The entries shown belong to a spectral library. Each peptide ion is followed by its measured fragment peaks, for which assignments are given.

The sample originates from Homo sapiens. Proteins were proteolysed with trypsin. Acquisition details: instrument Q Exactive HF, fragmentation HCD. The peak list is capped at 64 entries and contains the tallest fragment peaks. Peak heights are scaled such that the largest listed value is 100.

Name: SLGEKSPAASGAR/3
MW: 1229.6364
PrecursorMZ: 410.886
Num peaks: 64
86.097 23 immonium L/I
101.072 2
101.108 4 immonium K
102.056 4 immonium E
110.072 4
128.108 2
129.103 75
129.114 3 immonium R
130.087 2
131.082 4 int(AS-CO)
136.076 4
141.066 2 int(AS-H2O)
141.103 3 int(PA-CO)
143.118 2 int(LG-CO)
147.114 2
158.093 4 y1-NH3+
159.077 4 int(AS)
169.098 4 int(PA)
171.113 4 int(LG)
173.129 100 a2+
173.146 3
175.119 19 y1+
180.113 3
187.072 2 int(GE)
195.609 4 y4++
198.124 3
201.124 17 b2+
240.135 6 b3-H2O+
246.156 2 y2+
258.145 2 b3+
288.204 6
302.933 4
302.975 4
303.178 10 y3+
303.213 3
315.168 10 y7++
366.178 2
384.187 6 int(PAASG)
390.209 23 y4+
402.194 11
402.722 20
404.907 2
413.729 2 y9-H2O++
422.737 5 y9++
431.273 6
461.247 24 y5+
492.781 3
493.284 4
499.253 3
508.286 3
515.767 8 y11++
532.274 7
544.359 4
565.309 7
584.309 2 b6-H2O+
602.317 7 b6+
611.329 3 y7-H2O+
629.338 40 y7+
636.345 13
676.347 2
693.369 56
698.358 4 y8-H2O+
716.369 19 y8+
770.406 4 b8+
Certainty: 99%

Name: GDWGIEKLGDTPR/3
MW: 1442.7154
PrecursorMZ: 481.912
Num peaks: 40
108.225 12
110.071 19
120.081 38
123.694 19
124.917 11
127.051 17
129.102 65
130.066 16
142.000 13
143.118 58
145.062 15 a2+
151.826 14
159.092 100 immonium W
171.113 16
175.120 14 y1+
194.747 13
210.025 14
216.558 94
240.135 26
273.167 14
302.931 31
302.974 40
342.368 13
346.978 18
373.220 19 y3+
377.691 16
418.889 23
457.246 14
488.252 15 y4+
508.785 25
514.787 18 y9++
543.298 59 y10++
543.808 24
545.265 59 y5+
558.319 32
568.024 15
632.404 13
638.339 66
658.357 65 y6+
1173.507 14
Certainty: 99%

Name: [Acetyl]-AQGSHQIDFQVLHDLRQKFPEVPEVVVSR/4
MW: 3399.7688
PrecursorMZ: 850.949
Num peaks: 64
242.114 7 b2+
302.935 12
302.976 6
326.172 14 int(PEV)
393.229 35 y7++
460.286 10 y4+
555.813 20 y10++
559.360 17 y5+
651.286 9 b6+
688.398 9 y6+
715.367 6 b18+++
715.707 10 b18+++ iso1
758.387 8
758.726 13
764.388 24 b19+++
775.405 6
785.453 100 y7+
808.404 5
809.894 11 b14++
818.684 5
818.934 7
835.433 6
839.761 11 b21+++
841.795 8
846.698 14 precursor-NH3++++
846.951 14 precursor-NH3++++ iso1
863.449 11
867.112 7
872.786 30 b22+++
873.116 62 b22+++ iso1
879.396 26 b8+
884.517 10 y8+
892.018 10 y15++
944.980 6
949.525 12 y16++
955.167 6
960.528 8
981.503 6
1005.876 10 y25+++
1018.055 30 y17++
1026.467 7 b9+
1054.230 15
1054.551 12
1072.555 13 b18++
1074.603 21 y18++
1110.613 46 y10+
1124.126 8 y19++
1128.570 7
1137.080 15 b19-H2O++
1146.099 6 b19++
1146.576 8
1154.522 13 b10+
1160.579 5
1188.607 6
1250.648 8
1253.581 10 b11+
1259.146 7 b21++
1260.130 7
1295.182 6
1308.646 9 b22++
1309.166 19
1309.651 11
1366.680 6 b12+
3423.071 6
Certainty: 99%